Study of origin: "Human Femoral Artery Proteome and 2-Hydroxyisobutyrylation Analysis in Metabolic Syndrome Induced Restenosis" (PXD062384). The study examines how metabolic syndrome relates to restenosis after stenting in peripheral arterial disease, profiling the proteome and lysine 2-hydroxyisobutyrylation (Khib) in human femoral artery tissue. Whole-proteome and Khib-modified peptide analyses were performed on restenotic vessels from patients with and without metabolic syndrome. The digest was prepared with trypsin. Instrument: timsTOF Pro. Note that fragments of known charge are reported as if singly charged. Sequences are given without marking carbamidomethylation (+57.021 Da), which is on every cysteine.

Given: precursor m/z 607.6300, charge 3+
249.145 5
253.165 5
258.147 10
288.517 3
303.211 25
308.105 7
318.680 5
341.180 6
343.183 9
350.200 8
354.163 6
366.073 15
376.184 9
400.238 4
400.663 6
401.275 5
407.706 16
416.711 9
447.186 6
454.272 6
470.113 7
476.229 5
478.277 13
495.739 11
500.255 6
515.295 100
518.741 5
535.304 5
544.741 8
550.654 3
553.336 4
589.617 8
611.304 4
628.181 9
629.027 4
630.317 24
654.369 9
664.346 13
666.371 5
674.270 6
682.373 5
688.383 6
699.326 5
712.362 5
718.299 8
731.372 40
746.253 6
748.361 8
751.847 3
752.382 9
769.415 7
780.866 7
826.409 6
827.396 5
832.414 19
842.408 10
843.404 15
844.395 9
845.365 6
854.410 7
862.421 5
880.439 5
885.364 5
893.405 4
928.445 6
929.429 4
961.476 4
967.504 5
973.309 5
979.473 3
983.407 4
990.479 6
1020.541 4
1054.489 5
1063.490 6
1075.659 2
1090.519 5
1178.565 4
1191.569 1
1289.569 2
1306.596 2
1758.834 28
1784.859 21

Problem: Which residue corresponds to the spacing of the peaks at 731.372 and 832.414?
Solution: Difference 101.042, in line with threonine (T) (residue mass 101.048).

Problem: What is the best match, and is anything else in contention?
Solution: {"ELRPWCFTTDPN[Deamidated]KR": "almost certain, 98%"}

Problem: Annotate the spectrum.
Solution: 303.211 y2; 515.295 y4; 258.147 y4++; 630.317 y5; 731.372 y6; 832.414 y7; 416.711 y7++; 979.473 y8; 682.373 b5; 842.408 b6; 1090.519 b8; 1191.569 b9; 1306.596 b10; 407.706 y7-H2O++; 961.476 y8-H2O; 780.866 y12-H2O++; 478.277 b4-H2O; 664.346 b5-H2O; 1289.569 b10-NH3; 654.369 a5; 308.105 int CF; 341.180 int PN[Deamidated]K